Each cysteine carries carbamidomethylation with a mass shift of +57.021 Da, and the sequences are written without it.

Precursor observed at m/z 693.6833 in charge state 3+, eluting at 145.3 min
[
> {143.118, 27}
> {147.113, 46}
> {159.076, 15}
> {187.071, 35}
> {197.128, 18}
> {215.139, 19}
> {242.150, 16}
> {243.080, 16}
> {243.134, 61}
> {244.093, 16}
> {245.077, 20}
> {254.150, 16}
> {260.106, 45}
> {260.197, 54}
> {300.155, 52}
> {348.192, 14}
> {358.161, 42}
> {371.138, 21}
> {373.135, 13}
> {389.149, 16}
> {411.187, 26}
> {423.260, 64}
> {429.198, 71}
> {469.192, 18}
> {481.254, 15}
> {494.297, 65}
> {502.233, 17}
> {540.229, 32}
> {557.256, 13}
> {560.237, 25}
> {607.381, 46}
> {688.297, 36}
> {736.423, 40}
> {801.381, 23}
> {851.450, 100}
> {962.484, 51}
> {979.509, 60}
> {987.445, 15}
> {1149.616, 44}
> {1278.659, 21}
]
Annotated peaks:
* 851.450 = y7
* 429.198 = b4
* 494.297 = y4
* 423.260 = y3
* 243.134 = LE internal
* 979.509 = y8
* 260.197 = y2
* 300.155 = b3
* 962.484 = y8-NH3
* 607.381 = y5
* 147.113 = y1
* 260.106 = MQ internal
* 1149.616 = y10
* 358.161 = DLE internal
* 736.423 = y6
* 688.297 = b6
* 187.071 = b2
* 411.187 = b4-H2O
* 560.237 = b5
* 801.381 = b7
* 371.138 = EMQ-H2O internal
* 1278.659 = y11
* 245.077 = DE internal
* 215.139 = LE-CO internal
* 502.233 = LEMQ internal
* 244.093 = QD internal
* 242.150 = QI internal
* 389.149 = EMQ internal
* 987.445 = b9
* 159.076 = a2
* 481.254 = y8-H2O++
* 348.192 = LAY internal
* 373.135 = QDE internal
Putative peptide: ADLEMQIEGLQDELAYLK, 0.99
PTMs: none
Calculated mass: 2078.0242 Da
Error: +1.9 ppm
Share of listed intensity explained: 90%
Organism: Dicentrarchus labrax
Observed mass: 2078.028 Da
Order not shown by the fragments: A1-D2

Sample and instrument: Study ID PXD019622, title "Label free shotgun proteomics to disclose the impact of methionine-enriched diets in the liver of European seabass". Sampled organism(s): Dicentrarchus labrax. Sample details: material: liver; time: 85 days of feeding. The enzyme used for digestion was trypsin. The mass spectrometer used for acquisition was Q Exactive.